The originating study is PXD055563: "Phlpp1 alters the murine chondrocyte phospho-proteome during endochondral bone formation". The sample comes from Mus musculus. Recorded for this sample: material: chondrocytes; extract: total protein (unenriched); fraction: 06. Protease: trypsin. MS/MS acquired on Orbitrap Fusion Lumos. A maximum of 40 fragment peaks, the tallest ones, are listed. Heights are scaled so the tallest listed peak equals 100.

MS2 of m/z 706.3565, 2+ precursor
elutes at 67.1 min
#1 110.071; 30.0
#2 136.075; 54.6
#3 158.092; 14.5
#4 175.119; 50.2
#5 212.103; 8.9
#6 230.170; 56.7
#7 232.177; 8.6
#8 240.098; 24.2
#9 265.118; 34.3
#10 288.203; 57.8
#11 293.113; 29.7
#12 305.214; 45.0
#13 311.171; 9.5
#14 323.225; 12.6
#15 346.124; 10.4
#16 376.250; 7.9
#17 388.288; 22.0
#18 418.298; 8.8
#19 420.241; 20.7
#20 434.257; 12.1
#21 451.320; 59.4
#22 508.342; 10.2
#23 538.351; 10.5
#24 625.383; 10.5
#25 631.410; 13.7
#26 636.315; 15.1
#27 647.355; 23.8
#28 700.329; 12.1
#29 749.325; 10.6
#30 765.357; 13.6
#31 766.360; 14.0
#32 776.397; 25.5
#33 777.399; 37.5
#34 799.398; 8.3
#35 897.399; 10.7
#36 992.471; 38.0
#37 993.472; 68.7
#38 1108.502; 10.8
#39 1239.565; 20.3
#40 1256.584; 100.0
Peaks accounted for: 288.20 [y2], 175.12 [y1], 305.21 [whole tag], 992.47 [y8], 776.40 [y6], 647.36 [y5], 420.24 [b1], 636.32 [b3], 158.09 [y1-NH3], 765.36 [b4], 346.12 [internal-TDE]
First choice: (+304.21)-N(+0.98)TDEMVELR
Reliability: 99%
Other possibilities: none
PTMs: a TMTpro tag on the N-terminus and deamidation on N1
Calculated mass: 1410.6985 Da
Precursor mass error: -0.1 ppm
Cleavages seen: 5 of 8
Observed mass: 1410.698 Da
Residues the ladder does not order: T2-D3, M5-E7